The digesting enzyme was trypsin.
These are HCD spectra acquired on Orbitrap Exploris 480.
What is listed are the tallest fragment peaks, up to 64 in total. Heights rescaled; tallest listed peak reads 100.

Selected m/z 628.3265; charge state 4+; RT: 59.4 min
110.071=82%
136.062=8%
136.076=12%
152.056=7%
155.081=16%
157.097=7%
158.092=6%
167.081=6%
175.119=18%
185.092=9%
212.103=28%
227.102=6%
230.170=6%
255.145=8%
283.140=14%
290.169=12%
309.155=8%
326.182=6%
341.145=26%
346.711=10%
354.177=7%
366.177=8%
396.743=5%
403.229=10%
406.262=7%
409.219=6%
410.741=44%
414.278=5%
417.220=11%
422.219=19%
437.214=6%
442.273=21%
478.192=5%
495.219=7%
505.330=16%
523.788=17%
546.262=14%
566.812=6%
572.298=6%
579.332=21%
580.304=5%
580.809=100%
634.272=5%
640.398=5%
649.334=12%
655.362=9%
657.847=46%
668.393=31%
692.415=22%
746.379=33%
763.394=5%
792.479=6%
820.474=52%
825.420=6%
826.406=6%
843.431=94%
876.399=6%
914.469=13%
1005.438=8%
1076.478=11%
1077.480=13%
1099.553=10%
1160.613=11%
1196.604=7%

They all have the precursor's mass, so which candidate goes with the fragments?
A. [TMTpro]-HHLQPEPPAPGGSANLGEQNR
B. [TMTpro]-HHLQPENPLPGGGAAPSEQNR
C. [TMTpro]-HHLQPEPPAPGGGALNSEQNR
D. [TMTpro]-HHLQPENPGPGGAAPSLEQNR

D, peptide [TMTpro]-HHLQPENPGPGGAAPSLEQNR. The b and y ion matches total 11 for A, 13 for B, 11 for C and 21 for D.

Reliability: 0.99
Labelled peaks:
y1	175.12
y3	417.22
y4	546.26
y6	746.38
y7	843.43
y7 2+	422.22
y8	914.47
y11	1099.55
y12	1196.60
b1	442.27
b2	579.33
b2 2+	290.17
b3	692.42
b3 2+	346.71
b4	820.47
b4 2+	410.74
b6 2+	523.79
b7	1160.61
b7 2+	580.81
b9 2+	657.85
b12 2+	763.39
y1-NH3	158.09
y7-H2O	825.42
y7-NH3	826.41
b7-NH3 2+	572.30
b9-NH3 2+	649.33
a1	414.28
a4	792.48
int(PG)	155.08
int(PS-CO)	157.10
int(PS-H2O)	167.08
int(PS)	185.09
int(NP)	212.10
int(PE)	227.10
int(PGGA)	283.14
int(PGPG)	309.16
int(PEN)	341.15
int(PGGAA)	354.18
int(NPGP)	366.18
int(PGPGGA)	437.21
int(PENPG)	495.22
imm H	110.07
Looks chimeric with: [TMTpro]-TVYHAEEIQC[Carbamidomethyl]NGR (3+), giving b2 505.33, y5 634.27, b3 668.39, y7 876.40, y8 1005.44, y9 1076.48